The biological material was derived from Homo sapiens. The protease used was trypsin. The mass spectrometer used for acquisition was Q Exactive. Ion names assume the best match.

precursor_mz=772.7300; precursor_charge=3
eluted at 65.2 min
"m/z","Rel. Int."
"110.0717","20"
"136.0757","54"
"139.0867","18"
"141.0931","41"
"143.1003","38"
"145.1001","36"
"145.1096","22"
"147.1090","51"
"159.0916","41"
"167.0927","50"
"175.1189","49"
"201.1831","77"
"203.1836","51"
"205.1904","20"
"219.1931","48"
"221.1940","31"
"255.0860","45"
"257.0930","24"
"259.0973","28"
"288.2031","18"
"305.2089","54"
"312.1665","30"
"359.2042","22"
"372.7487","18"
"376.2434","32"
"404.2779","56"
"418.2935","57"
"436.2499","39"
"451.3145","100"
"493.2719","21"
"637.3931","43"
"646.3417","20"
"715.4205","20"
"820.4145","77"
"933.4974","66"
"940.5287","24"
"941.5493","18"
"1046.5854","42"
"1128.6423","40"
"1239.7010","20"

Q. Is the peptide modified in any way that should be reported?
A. Reportable modification: yes; an iTRAQ 8-plex tag on the N-terminus, oxidation on M10 and an iTRAQ 8-plex tag on K14.

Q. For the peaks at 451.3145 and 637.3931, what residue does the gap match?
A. The residue matching the gap of 186.0786 is tryptophan (W), residue mass 186.0793.

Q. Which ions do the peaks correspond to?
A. immonium W at 159.0916 | whole tag at 305.2089 | b1 at 436.2499 | y1 at 451.3145 | b2 at 493.2719 | y2 at 637.3931 | b5 at 820.4145 | b6 at 933.4974 | b7 at 1046.5854

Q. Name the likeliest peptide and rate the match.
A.
#1 [iTRAQ8plex]-MGPTELLIEM[Oxidation]EDWK[iTRAQ8plex]: 0.90